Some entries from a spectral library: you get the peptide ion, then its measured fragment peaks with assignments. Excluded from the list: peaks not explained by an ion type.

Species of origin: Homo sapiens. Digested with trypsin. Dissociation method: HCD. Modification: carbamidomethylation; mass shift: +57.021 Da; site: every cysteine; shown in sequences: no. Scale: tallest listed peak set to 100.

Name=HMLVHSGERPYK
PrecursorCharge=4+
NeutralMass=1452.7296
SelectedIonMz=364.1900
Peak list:
110.073  100 "Imm-H"
129.103  27 "y1-H2O"
130.087  12 "y1-NH3"
136.076  8 "Imm-Y"
145.061  2 "SG internal"
147.114  12 "y1"
217.138  8 "ML-CO internal"
225.100  2 "HS internal"
237.136  3 "VH internal"
245.134  6 "ML internal"
269.108  23 "b2"
309.664  10 "b5++"
325.169  12 "y8+++"
349.846  2 "b9+++"
359.689  18 "prec-H2O++++"
359.940  11 "prec-NH3++++"
375.204  3 "y6++"
382.194  26 "b3"
407.234  6 "y3"
418.720  26 "y7++"
430.208  8 "SGER internal"
436.554  7 "b11+++"
453.268  7 "a4"
478.244  10 "y8-H2O++"
481.263  27 "b4"
487.252  13 "y8++"
515.751  2 "b9-NH3++"
527.778  2 "y9-H2O++"
536.785  2 "y9++"
692.376  2 "y5"
749.399  8 "y6"
819.415  2 "y7-NH3"
836.434  11 "y7"
Confidence: 0.90

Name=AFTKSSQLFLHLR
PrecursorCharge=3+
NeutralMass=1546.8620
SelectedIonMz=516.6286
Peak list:
110.072  10 "Imm-H"
120.081  100 "Imm-F"
158.093  3 "y1-NH3"
175.119  30 "y1"
191.118  49 "a2"
212.140  6 "TK-H2O internal"
213.136  16 "y3++"
216.098  3 "SQ internal"
219.113  17 "b2"
223.156  4 "LH-CO internal"
230.151  15 "TK internal"
251.150  14 "LH internal"
269.678  8 "y4++"
271.176  4 "y2-NH3"
288.203  21 "y2"
320.162  4 "b3"
343.209  6 "y5++"
364.234  3 "LHL internal"
398.218  5 "FLH internal"
408.235  5 "y3-NH3"
416.214  2 "SSQL internal"
425.263  51 "y3"
455.272  2 "y7-NH3++"
507.295  2 "y8++"
521.319  4 "y4-NH3"
538.347  71 "y4"
550.815  6 "y9++"
614.862  10 "y10++"
665.392  6 "y11++"
668.390  4 "y5-NH3"
685.416  67 "y5"
732.370  5 "b7-H2O"
750.380  11 "b7"
798.502  16 "y6"
845.456  2 "b8-H2O"
846.446  2 "b8-NH3"
863.467  4 "b8"
926.557  5 "y7"
1013.597  9 "y8"
1083.607  3 "y9-NH3"
1100.623  17 "y9"
Confidence: 0.99